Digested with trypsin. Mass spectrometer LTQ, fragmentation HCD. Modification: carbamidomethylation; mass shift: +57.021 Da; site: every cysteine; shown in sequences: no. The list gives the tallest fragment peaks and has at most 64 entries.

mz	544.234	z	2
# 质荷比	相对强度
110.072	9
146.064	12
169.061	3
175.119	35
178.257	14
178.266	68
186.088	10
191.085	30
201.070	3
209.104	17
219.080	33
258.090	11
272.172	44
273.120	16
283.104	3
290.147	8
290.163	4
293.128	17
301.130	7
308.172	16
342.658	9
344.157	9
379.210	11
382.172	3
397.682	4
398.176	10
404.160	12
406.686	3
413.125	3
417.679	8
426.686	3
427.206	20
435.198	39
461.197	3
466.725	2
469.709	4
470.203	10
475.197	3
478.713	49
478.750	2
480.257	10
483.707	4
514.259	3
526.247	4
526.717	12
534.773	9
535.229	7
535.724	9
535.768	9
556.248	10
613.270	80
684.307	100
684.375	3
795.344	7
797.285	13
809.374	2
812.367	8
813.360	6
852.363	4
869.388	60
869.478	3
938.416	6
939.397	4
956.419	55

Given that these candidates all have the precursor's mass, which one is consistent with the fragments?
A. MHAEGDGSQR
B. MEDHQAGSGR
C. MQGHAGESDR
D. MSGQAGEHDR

D fits best.

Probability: 0.99
Assigned peaks: Imm-H at 110.072, y1 at 175.119, internal GQ at 186.088, a2 at 191.085, b2-H2O at 201.070, b2 at 219.080, b3-H2O at 258.090, y2-NH3 at 273.120, y2 at 290.147, y6++ at 342.658, internal SGQA at 344.157, y7-H2O++ at 397.682, y7-NH3++ at 398.176, b4 at 404.160, y7++ at 406.686, y8-NH3++ at 426.686, y3 at 427.206, y8++ at 435.198, y9-H2O++ at 469.709, y9-NH3++ at 470.203, b5 at 475.197, y9++ at 478.713, precursor-H2O++ at 535.229, precursor-NH3++ at 535.724, y4 at 556.248, y5 at 613.270, y6 at 684.307, y7-NH3 at 795.344, y7 at 812.367, y8-NH3 at 852.363, y8 at 869.388, y9-H2O at 938.416, y9-NH3 at 939.397, y9 at 956.419